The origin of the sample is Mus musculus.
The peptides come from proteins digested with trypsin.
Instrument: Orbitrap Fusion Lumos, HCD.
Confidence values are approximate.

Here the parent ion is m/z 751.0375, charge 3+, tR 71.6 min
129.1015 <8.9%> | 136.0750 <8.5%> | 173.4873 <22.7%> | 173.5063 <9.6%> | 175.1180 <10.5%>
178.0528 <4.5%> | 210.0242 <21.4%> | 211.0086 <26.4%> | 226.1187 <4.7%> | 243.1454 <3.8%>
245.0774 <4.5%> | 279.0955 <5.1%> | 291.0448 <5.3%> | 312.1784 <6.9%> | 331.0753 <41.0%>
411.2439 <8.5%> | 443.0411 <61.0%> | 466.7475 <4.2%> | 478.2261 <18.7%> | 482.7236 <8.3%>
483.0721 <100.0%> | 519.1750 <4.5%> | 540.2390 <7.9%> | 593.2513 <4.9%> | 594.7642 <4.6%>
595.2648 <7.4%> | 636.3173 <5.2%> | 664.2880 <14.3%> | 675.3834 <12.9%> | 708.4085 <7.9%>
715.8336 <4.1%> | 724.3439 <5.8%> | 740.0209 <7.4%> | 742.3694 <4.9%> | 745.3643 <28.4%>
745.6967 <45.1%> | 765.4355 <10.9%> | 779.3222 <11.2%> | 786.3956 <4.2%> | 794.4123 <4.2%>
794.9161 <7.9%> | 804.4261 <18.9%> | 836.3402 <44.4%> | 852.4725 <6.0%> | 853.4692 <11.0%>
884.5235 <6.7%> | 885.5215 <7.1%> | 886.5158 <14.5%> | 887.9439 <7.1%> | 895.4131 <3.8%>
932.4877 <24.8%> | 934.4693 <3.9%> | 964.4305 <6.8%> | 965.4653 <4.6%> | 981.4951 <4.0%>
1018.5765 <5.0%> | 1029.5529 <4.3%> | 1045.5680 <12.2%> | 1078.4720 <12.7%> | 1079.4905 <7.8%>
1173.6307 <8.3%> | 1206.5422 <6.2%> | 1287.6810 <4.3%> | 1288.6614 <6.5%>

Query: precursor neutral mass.
Result 2250.091 Da; calc: (m/z − 1.00728) × 3.

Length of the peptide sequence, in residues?
The peptide is 19 residues long.

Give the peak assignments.
y1	175.12
y4	478.23
y5	593.25
y6	664.29
y7	779.32
y8	836.34
y9	964.43
y9^2+	482.72
y10	1078.47
y11	1206.54
y13^2+	724.34
b5	675.38
b6	804.43
b7	932.49
b7^2+	466.75
b8	1045.57
b9	1173.63
b10	1287.68
b13^2+	794.41
y11-H2O^2+	594.76
y11-NH3^2+	595.26
y13-NH3^2+	715.83
b17-H2O^2+	965.47
prec-NH3^3+	745.36
imm. Y	136.08
prec-NH3^3+ 13C	745.70
b13^2+ 13C	794.92

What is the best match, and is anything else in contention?
YREILEQLQNKGDADSSER (confidence 99%)